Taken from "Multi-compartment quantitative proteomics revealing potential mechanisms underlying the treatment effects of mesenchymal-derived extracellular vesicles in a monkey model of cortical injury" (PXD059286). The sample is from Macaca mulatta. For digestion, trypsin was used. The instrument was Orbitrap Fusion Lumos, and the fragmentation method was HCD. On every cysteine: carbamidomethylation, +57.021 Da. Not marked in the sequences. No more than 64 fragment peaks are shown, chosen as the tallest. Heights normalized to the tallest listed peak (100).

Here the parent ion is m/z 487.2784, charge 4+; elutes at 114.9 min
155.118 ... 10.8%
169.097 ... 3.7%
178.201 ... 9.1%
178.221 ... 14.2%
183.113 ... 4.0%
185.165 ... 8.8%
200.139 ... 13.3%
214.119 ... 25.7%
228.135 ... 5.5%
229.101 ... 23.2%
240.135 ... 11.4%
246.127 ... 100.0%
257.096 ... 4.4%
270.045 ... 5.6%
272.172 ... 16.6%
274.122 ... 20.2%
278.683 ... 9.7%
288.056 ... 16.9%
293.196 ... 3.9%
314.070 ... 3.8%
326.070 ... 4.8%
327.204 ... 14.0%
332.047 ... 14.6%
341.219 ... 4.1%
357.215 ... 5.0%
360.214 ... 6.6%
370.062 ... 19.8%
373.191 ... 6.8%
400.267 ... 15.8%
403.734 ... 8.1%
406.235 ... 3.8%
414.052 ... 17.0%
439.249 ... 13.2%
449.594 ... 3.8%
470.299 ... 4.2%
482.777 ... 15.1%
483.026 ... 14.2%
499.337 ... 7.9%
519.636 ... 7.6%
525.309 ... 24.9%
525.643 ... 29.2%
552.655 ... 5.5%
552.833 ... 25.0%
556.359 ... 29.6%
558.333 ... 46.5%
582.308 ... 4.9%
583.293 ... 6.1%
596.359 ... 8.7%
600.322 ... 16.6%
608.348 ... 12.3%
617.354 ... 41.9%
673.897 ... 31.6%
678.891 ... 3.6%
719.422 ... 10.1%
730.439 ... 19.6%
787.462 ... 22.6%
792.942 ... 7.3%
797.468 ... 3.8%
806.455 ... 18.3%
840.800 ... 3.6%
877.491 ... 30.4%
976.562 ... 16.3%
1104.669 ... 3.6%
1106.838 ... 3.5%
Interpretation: CLVNLIEKVASYGVKPR
Confidence: 0.99
Mods: only the fixed ones
Elemental formula: C87H148N24O24S
Monoisotopic mass: 1945.0819 Da
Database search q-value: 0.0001
Annotation: 272.172 y2; 400.267 y3; 499.337 y4; 556.359 y5; 278.683 y5(2+); 719.422 y6; 360.214 y6(2+); 806.455 y7; 403.734 y7(2+); 877.491 y8; 439.249 y8(2+); 976.562 y9; 552.833 y10(2+); 617.354 y11(2+); 673.897 y12(2+); 449.594 y12(3+); 730.439 y13(2+); 787.462 y14(2+); 525.309 y14(3+); 558.333 y15(3+); 274.122 b2; 373.191 b3; 600.322 b5; 608.348 y11-H2O(2+); 582.308 b5-H2O; 583.293 b5-NH3; 246.127 a2; 482.777 p-H2O(4+); 483.026 p-NH3(4+); 200.139 internal-NL-CO; 214.119 internal-VN; 228.135 internal-NL; 327.204 internal-LVN; 341.219 internal-NLI; 357.215 internal-EKV; 470.299 internal-IEKV; 525.643 y14(3+) M+1